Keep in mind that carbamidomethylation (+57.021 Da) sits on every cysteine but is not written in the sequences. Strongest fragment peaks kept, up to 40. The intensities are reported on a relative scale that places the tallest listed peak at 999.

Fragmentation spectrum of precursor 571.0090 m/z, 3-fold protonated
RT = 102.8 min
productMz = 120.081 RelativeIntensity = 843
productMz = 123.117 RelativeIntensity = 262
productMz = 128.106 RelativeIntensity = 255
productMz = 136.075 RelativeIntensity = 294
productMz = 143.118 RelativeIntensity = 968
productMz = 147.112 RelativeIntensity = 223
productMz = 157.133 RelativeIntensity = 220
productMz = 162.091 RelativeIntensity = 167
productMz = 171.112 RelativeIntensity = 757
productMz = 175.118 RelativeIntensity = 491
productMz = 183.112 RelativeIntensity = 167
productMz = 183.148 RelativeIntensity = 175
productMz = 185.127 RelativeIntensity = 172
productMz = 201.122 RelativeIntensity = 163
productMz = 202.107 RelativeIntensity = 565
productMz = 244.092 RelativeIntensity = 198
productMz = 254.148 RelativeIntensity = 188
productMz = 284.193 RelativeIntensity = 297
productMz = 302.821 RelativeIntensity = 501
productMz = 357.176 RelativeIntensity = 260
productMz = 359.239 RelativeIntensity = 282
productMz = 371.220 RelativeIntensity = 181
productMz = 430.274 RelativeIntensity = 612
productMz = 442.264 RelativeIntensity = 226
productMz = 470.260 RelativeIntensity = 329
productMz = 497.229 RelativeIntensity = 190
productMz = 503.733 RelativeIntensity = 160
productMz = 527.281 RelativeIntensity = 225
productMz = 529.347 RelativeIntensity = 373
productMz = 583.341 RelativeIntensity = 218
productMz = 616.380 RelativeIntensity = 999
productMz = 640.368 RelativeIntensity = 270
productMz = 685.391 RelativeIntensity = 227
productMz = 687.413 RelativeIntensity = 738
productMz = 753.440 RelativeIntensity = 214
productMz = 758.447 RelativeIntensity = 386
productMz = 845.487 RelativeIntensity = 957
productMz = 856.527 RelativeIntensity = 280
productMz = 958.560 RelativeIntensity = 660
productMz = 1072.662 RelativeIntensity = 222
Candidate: AVLAGDLILSAASVALAR (very strong)
PTMs: none
Chemical formula: C76H135N21O23
Theoretical neutral mass: 1710.0040 Da
Intensity explained: 64%
Backbone bonds with an ion: 13 of 17
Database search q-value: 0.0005
Identified fragments:
productMz = 120.081 RelativeIntensity = 843 annotation = ?
productMz = 123.117 RelativeIntensity = 262 annotation = ?
productMz = 128.106 RelativeIntensity = 255 annotation = ?
productMz = 136.075 RelativeIntensity = 294 annotation = ?
productMz = 143.118 RelativeIntensity = 968 annotation = a(2)
productMz = 147.112 RelativeIntensity = 223 annotation = ?
productMz = 157.133 RelativeIntensity = 220 annotation = internal-LA-CO
productMz = 162.091 RelativeIntensity = 167 annotation = ?
productMz = 171.112 RelativeIntensity = 757 annotation = b(2)
productMz = 175.118 RelativeIntensity = 491 annotation = y(1)
productMz = 183.112 RelativeIntensity = 167 annotation = internal-LS-H2O
productMz = 183.148 RelativeIntensity = 175 annotation = ?
productMz = 185.127 RelativeIntensity = 172 annotation = internal-LA
productMz = 201.122 RelativeIntensity = 163 annotation = internal-LS
productMz = 202.107 RelativeIntensity = 565 annotation = ?
productMz = 244.092 RelativeIntensity = 198 annotation = internal-AGD
productMz = 254.148 RelativeIntensity = 188 annotation = ?
productMz = 284.193 RelativeIntensity = 297 annotation = b(3)
productMz = 302.821 RelativeIntensity = 501 annotation = ?
productMz = 357.176 RelativeIntensity = 260 annotation = internal-LAGD
productMz = 359.239 RelativeIntensity = 282 annotation = y(3)
productMz = 371.220 RelativeIntensity = 181 annotation = y(8)-NH3++
productMz = 430.274 RelativeIntensity = 612 annotation = y(4)
productMz = 442.264 RelativeIntensity = 226 annotation = ?
productMz = 470.260 RelativeIntensity = 329 annotation = ?
productMz = 497.229 RelativeIntensity = 190 annotation = ?
productMz = 503.733 RelativeIntensity = 160 annotation = ?
productMz = 527.281 RelativeIntensity = 225 annotation = b(6)
productMz = 529.347 RelativeIntensity = 373 annotation = y(5)
productMz = 583.341 RelativeIntensity = 218 annotation = ?
productMz = 616.380 RelativeIntensity = 999 annotation = y(6)
productMz = 640.368 RelativeIntensity = 270 annotation = b(7)
productMz = 685.391 RelativeIntensity = 227 annotation = ?
productMz = 687.413 RelativeIntensity = 738 annotation = y(7)
productMz = 753.440 RelativeIntensity = 214 annotation = b(8)
productMz = 758.447 RelativeIntensity = 386 annotation = y(8)
productMz = 845.487 RelativeIntensity = 957 annotation = y(9)
productMz = 856.527 RelativeIntensity = 280 annotation = ?
productMz = 958.560 RelativeIntensity = 660 annotation = y(10)
productMz = 1072.662 RelativeIntensity = 222 annotation = ?

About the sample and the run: The sample analysed here came from Mus musculus. Sample details: strain: C57BL/6; material: jejunum enterocytes. Proteolysis: trypsin. Fragmentation: HCD.